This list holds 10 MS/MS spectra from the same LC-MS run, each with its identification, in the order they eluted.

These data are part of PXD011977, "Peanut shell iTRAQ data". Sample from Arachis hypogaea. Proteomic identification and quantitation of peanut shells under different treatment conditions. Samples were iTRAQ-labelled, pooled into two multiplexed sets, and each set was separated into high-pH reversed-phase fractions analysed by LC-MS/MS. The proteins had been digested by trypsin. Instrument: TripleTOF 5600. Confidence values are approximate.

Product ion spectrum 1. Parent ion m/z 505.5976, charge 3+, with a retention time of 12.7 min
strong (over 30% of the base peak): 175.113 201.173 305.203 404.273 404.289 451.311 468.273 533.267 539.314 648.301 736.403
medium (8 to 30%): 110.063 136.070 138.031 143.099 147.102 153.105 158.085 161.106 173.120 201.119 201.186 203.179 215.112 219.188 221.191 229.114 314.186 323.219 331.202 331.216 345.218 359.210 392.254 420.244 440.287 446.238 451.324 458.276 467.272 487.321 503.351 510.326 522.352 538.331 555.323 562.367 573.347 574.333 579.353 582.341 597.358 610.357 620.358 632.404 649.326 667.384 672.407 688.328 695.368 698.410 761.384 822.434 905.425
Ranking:
1. (itraq8)-YAAGSLDSDVGR - 0.99
Mods: an iTRAQ 8-plex tag on the N-terminus | Elemental formula: C57[13C]7H103N18[15N]O23 | Precursor mass error: +2.0 ppm | Explained intensity: 33% | Bonds covered: 9 of 11 | Stretches of unproven order: V10-R12
Marked peaks:
ion	m/z
y(2)-NH3	215.112
y(3)-NH3	314.186
y(3)	331.202
a(1)	440.287
y(4)	446.238
b(1)	468.273
y(5)	533.267
b(2)	539.314
b(3)	610.357
y(6)	648.301
b(4)	667.384
b(5)-H2O	736.403
y(7)	761.384
y(9)	905.425

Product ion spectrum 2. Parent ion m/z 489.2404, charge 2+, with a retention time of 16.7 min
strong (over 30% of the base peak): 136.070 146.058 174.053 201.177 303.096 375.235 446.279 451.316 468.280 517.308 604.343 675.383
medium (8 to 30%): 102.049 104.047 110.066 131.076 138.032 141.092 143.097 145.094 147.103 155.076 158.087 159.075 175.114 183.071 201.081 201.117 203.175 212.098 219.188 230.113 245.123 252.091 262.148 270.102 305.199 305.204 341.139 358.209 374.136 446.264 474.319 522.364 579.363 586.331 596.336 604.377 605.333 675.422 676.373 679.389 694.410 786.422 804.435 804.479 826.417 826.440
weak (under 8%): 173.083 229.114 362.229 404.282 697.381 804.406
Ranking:
1. (ac)-MEASAALSR - 0.99
Mods: acetylation on the N-terminus | Elemental formula: C39H68N12O15S | Precursor mass error: +1.5 ppm | Explained intensity: 37% | Bonds covered: 7 of 8 | Stretches of unproven order: S8-R9
Marked peaks:
ion	m/z
int ASA	230.113
y(2)-NH3	245.123
y(2)	262.148
b(2)	303.096
y(3)-NH3	358.209
b(3)	374.136
y(3)	375.235
y(4)	446.279
y(5)	517.308
y(6)-H2O	586.331
y(6)	604.343
y(7)	675.383
y(8)-H2O	786.422
y(8)	804.435

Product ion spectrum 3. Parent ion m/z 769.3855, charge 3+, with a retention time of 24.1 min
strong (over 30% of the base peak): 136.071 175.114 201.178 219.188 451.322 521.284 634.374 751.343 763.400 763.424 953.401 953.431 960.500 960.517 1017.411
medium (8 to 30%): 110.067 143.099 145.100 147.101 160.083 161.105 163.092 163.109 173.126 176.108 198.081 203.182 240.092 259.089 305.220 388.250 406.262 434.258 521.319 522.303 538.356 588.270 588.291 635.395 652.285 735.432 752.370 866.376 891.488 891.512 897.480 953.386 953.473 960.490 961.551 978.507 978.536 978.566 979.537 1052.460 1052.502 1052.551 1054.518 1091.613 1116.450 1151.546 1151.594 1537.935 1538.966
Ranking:
1. (itraq8)-TDIEQSIVVSDYSQM(ox)DR - 0.99
Mods: an iTRAQ 8-plex tag on the N-terminus and oxidation on M15 | Elemental formula: C89[13C]7H156N25[15N]O37S | Precursor mass error: +12.8 ppm | Explained intensity: 31% | Bonds covered: 9 of 16 | Stretches of unproven order: I7-V8, S10-Y12, S13-R17
Marked peaks:
ion	m/z
b(1)	406.262
b(2)	521.284
b(3)	634.374
y(5)	652.285
y(6)-CH4SO	751.343
b(4)	763.424
b(5)	891.488
y(8)-CH4SO	953.401
b(6)-H2O	960.490
b(6)	978.507
y(8)	1017.411
y(9)	1116.450
y(10)-CH4SO	1151.546

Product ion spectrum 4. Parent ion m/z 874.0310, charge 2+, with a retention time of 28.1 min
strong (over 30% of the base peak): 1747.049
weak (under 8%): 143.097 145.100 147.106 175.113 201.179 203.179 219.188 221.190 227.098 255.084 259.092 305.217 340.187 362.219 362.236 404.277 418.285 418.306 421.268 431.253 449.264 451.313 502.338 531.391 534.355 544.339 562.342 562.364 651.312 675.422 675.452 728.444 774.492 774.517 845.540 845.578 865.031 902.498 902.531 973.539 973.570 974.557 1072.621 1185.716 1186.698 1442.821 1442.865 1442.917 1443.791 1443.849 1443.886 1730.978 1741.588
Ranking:
1. (itraq8)-GSILVASSPEILTR - 0.90
Mods: an iTRAQ 8-plex tag on the N-terminus | Elemental formula: C70[13C]7H135N20[15N]O24 | Precursor mass error: +16.0 ppm | Explained intensity: 14% | Bonds covered: 8 of 13 | Stretches of unproven order: P9-E10, I11-R14
Marked peaks:
ion	m/z
intact tag	305.217
b(1)	362.236
a(2)	421.268
b(2)-H2O	431.253
b(2)	449.264
y(4)	502.338
a(3)	534.355
b(3)-H2O	544.339
b(3)	562.342
b(4)	675.422
y(6)	728.444
b(5)	774.492
b(6)	845.540
y(8)	902.498
y(9)	973.539
y(10)	1072.621

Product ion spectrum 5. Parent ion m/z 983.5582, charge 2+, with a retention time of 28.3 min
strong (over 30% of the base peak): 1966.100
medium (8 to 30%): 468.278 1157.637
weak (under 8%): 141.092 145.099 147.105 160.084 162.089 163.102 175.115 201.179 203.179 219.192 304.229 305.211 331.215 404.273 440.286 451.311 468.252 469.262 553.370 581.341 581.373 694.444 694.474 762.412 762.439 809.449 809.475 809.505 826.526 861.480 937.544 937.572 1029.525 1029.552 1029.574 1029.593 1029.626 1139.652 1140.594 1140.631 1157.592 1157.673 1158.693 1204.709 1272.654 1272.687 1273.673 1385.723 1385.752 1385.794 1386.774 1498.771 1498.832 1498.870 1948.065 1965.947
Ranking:
1. (itraq8)-YILDQPAVGGSMVGVR - 0.90
Mods: an iTRAQ 8-plex tag on the N-terminus | Elemental formula: C80[13C]7H144N23[15N]O25S | Precursor mass error: +18.2 ppm | Explained intensity: 20% | Bonds covered: 7 of 15 | Stretches of unproven order: P6-V8, G9-V13, G14-R16
Marked peaks:
ion	m/z
intact tag	305.211
y(3)	331.215
a(1)	440.286
b(1)	468.278
a(2)	553.370
b(3)	694.444
b(4)	809.475
b(5)	937.544
y(11)	1029.552
y(12)-NH3	1140.594
y(12)	1157.592
b(8)	1204.709
y(13)	1272.654
y(14)	1385.723
y(15)	1498.832

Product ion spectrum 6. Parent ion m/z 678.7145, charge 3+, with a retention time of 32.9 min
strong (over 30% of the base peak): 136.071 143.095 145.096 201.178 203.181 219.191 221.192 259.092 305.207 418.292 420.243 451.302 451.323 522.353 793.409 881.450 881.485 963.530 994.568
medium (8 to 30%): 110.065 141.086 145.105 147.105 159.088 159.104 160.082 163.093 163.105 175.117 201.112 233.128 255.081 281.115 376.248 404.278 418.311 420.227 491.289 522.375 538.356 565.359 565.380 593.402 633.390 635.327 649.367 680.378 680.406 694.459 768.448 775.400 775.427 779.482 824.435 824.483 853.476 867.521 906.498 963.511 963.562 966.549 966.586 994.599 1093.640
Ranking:
1. (itraq8)-WASGFISSNELSK(itraq8) - 0.90
Mods: an iTRAQ 8-plex tag on the N-terminus and an iTRAQ 8-plex tag on K13 | Elemental formula: C78[13C]14H144N22[15N]2O27 | Precursor mass error: +8.5 ppm | Explained intensity: 10% | Bonds covered: 4 of 12 | Stretches of unproven order: W1-S3, G4-I6, S7-L11
Marked peaks:
ion	m/z
y(1)	451.323
y(2)	538.356
b(3)	649.367
y(6)-H2O	963.562
b(6)	966.549

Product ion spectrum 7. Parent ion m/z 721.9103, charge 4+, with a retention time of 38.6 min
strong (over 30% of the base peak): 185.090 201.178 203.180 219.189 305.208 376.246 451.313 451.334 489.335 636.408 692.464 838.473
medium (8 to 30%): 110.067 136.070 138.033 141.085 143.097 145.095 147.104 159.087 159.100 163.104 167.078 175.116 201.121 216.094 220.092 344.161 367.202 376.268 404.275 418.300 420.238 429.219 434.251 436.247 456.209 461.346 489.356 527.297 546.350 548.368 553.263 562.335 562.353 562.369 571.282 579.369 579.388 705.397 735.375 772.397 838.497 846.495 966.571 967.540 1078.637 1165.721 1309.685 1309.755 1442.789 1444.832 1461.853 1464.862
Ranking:
1. (itraq8)-ALFSDQSQQLPSISGESLLQK(itraq8) - 0.90
Mods: an iTRAQ 8-plex tag on the N-terminus and an iTRAQ 8-plex tag on K21 | Elemental formula: C113[13C]14H210N32[15N]2O41 | Precursor mass error: +11.0 ppm | Explained intensity: 30% | Bonds covered: 9 of 20 | Stretches of unproven order: S4-D5, Q6-Q9, L10-S14, G15-L18
Marked peaks:
ion	m/z
b(1)	376.246
y(1)	451.313
a(2)	461.346
b(2)	489.335
y(2)-NH3	562.353
y(2)	579.369
b(3)	636.408
y(3)	692.464
b(5)	838.473
y(7)	1078.637
b(9)	1309.685
y(11)-H2O	1444.832

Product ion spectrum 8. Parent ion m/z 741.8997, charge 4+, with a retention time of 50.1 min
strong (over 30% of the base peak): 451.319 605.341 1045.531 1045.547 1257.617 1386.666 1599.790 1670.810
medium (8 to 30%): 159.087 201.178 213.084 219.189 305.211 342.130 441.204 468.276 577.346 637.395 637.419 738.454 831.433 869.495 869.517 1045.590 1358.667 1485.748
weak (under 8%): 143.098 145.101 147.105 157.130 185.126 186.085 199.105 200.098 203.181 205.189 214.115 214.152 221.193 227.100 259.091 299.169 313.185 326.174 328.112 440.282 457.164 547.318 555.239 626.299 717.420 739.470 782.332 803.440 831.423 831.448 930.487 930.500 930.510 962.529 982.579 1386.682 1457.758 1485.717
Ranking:
1. (itraq8)-YHPEVDPDEVNALAQLMTWK(itraq8) - 0.99
Mods: an iTRAQ 8-plex tag on the N-terminus and an iTRAQ 8-plex tag on K20 | Elemental formula: C120[13C]14H206N32[15N]2O39S | Precursor mass error: +13.0 ppm | Explained intensity: 65% | Bonds covered: 15 of 19 | Stretches of unproven order: P3-E4, P7-D8, L13-Q15
Marked peaks:
ion	m/z
int PEV	326.174
int PDE	342.130
a(1)	440.282
int PEVD	441.204
y(1)	451.319
int DPDE	457.164
b(1)	468.276
y(6)-NH3^2+	547.318
a(2)	577.346
b(2)	605.341
y(2)	637.395
y(3)	738.454
a(4)	803.440
b(4)	831.433
y(4)	869.495
b(5)	930.500
y(5)	982.579
b(6)	1045.531
b(8)	1257.617
a(9)	1358.667
b(9)	1386.666
b(10)	1485.717
b(11)	1599.790
b(12)	1670.810

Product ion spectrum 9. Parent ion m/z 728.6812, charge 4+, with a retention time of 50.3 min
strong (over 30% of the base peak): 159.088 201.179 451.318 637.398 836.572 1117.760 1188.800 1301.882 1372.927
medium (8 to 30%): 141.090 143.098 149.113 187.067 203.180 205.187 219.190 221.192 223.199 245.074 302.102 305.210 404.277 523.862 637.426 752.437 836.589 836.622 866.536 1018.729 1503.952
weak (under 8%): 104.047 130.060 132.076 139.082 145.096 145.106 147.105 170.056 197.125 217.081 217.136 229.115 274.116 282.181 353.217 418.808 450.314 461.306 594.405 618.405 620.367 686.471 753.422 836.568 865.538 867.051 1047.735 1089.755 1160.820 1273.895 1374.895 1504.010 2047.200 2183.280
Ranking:
1. (itraq8)-VK(itraq8)PLAALAMIDEGELDWK(itraq8) - 0.99
Mods: an iTRAQ 8-plex tag on the N-terminus, an iTRAQ 8-plex tag on K2 and an iTRAQ 8-plex tag on K18 | Elemental formula: C112[13C]21H219N30[15N]3O36S | Precursor mass error: +10.3 ppm | Explained intensity: 56% | Bonds covered: 13 of 17 | Stretches of unproven order: P3-L4, I10-D11, E12-E14
Marked peaks:
ion	m/z
int PLA	282.181
int DEG	302.102
int PLAA	353.217
b(1)	404.277
y(1)	451.318
b(4)^2+	523.862
y(2)-NH3	620.367
y(2)	637.398
y(3)	752.437
b(2)	836.589
b(11)^2+	866.536
b(5)	1117.760
b(6)	1188.800
a(7)	1273.895
b(7)	1301.882
b(8)	1372.927
b(9)	1503.952
b(14)	2047.200

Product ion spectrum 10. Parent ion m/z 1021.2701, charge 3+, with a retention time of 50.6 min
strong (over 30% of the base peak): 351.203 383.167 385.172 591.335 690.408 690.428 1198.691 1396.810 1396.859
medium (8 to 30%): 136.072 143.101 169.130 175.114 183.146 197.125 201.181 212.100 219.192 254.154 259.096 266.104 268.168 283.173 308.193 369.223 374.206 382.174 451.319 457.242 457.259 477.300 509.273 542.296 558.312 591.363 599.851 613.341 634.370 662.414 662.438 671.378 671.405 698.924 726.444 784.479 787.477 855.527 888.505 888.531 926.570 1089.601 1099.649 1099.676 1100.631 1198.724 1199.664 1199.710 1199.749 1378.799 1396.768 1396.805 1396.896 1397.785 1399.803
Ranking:
1. (itraq8)-TANVPTPNVPVATVPPLYAALLTPQGR - 0.90
Mods: an iTRAQ 8-plex tag on the N-terminus | Elemental formula: C133[13C]7H229N36[15N]O39 | Precursor mass error: +19.8 ppm | Explained intensity: 21% | Bonds covered: 13 of 26 | Stretches of unproven order: T1-A2, P7-V9, P10-V14, P15-L17, Y18-A19, P24-R27
Marked peaks:
ion	m/z
y(4)	457.259
b(2)	477.300
y(5)	558.312
b(3)	591.335
a(4)	662.414
y(6)	671.378
b(4)	690.408
y(7)	784.479
b(5)	787.477
y(8)	855.527
b(6)	888.505
y(10)	1089.601
b(9)	1198.691
y(13)-H2O	1378.799
y(13)	1396.805